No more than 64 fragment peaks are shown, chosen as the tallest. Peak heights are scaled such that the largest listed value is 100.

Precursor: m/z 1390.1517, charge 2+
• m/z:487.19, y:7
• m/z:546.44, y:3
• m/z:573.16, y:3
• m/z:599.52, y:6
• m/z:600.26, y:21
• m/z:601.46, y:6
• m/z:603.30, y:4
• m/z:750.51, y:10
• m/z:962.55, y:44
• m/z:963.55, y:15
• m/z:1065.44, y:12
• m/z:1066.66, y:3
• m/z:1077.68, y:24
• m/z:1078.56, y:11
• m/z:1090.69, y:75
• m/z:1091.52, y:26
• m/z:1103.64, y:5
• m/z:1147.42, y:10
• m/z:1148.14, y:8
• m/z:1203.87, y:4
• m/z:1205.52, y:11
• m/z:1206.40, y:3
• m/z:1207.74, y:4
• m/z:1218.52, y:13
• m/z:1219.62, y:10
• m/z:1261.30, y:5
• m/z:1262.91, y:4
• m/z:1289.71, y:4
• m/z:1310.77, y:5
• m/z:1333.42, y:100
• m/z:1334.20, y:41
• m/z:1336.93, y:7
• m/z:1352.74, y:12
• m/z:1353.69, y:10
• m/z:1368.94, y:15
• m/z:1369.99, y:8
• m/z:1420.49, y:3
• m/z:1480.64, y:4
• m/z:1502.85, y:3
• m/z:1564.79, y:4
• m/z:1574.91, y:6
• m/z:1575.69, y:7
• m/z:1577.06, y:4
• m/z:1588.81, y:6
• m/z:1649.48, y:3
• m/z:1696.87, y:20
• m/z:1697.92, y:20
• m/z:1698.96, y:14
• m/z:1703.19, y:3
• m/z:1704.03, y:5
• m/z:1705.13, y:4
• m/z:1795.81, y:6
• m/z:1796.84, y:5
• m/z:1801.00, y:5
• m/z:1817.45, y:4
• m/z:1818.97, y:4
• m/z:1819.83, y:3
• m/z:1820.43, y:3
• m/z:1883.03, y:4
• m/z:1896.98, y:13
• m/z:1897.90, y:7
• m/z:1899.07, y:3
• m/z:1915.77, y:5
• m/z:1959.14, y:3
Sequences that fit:
1) [Carbamyl]-ASGDLIPWTVSEQFQDPDFGGLSGGR (85%)
2) another sequence or form (15%)
Modifications: carbamylation on the N-terminus | Elemental formula: C122H179N33O42 | Mass error: +0.1 ppm | Share of listed intensity explained: 64% | Cleavages seen: 17 of 25 | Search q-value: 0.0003 | Measured neutral mass: 2778.289 Da
Peak assignments:
• m/z:487.19, y:7, ion:b5
• m/z:546.44, y:3, ion:y6
• m/z:573.16, y:3, ion:n/a
• m/z:599.52, y:6, ion:n/a
• m/z:600.26, y:21, ion:b6
• m/z:601.46, y:6, ion:b6 13C
• m/z:603.30, y:4, ion:y7
• m/z:750.51, y:10, ion:y8
• m/z:962.55, y:44, ion:y10
• m/z:963.55, y:15, ion:y10 13C
• m/z:1065.44, y:12, ion:n/a
• m/z:1066.66, y:3, ion:n/a
• m/z:1077.68, y:24, ion:y11
• m/z:1078.56, y:11, ion:y11 13C
• m/z:1090.69, y:75, ion:y20^2+
• m/z:1091.52, y:26, ion:n/a
• m/z:1103.64, y:5, ion:n/a
• m/z:1147.42, y:10, ion:y21^2+
• m/z:1148.14, y:8, ion:n/a
• m/z:1203.87, y:4, ion:y22^2+
• m/z:1205.52, y:11, ion:y12
• m/z:1206.40, y:3, ion:y12 13C
• m/z:1207.74, y:4, ion:n/a
• m/z:1218.52, y:13, ion:n/a
• m/z:1219.62, y:10, ion:n/a
• m/z:1261.30, y:5, ion:y23^2+
• m/z:1262.91, y:4, ion:n/a
• m/z:1289.71, y:4, ion:y24^2+
• m/z:1310.77, y:5, ion:n/a
• m/z:1333.42, y:100, ion:y25^2+
• m/z:1334.20, y:41, ion:n/a
• m/z:1336.93, y:7, ion:n/a
• m/z:1352.74, y:12, ion:y13
• m/z:1353.69, y:10, ion:y13 13C
• m/z:1368.94, y:15, ion:n/a
• m/z:1369.99, y:8, ion:n/a
• m/z:1420.49, y:3, ion:n/a
• m/z:1480.64, y:4, ion:y14
• m/z:1502.85, y:3, ion:n/a
• m/z:1564.79, y:4, ion:n/a
• m/z:1574.91, y:6, ion:b14
• m/z:1575.69, y:7, ion:n/a
• m/z:1577.06, y:4, ion:n/a
• m/z:1588.81, y:6, ion:n/a
• m/z:1649.48, y:3, ion:n/a
• m/z:1696.87, y:20, ion:y16
• m/z:1697.92, y:20, ion:y16 13C
• m/z:1698.96, y:14, ion:n/a
• m/z:1703.19, y:3, ion:n/a
• m/z:1704.03, y:5, ion:n/a
• m/z:1705.13, y:4, ion:n/a
• m/z:1795.81, y:6, ion:y17
• m/z:1796.84, y:5, ion:y17 13C
• m/z:1801.00, y:5, ion:b16-NH3
• m/z:1817.45, y:4, ion:n/a
• m/z:1818.97, y:4, ion:n/a
• m/z:1819.83, y:3, ion:n/a
• m/z:1820.43, y:3, ion:n/a
• m/z:1883.03, y:4, ion:n/a
• m/z:1896.98, y:13, ion:y18
• m/z:1897.90, y:7, ion:n/a
• m/z:1899.07, y:3, ion:n/a
• m/z:1915.77, y:5, ion:n/a
• m/z:1959.14, y:3, ion:n/a

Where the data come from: The study covers Homo sapiens and Mus musculus. Recorded for this sample: method: CID, ion trap MS/MS peak list (MaxQuant). Enzymatic digestion was performed using trypsin. Expect fragment mass errors of up to 0.5 m/z.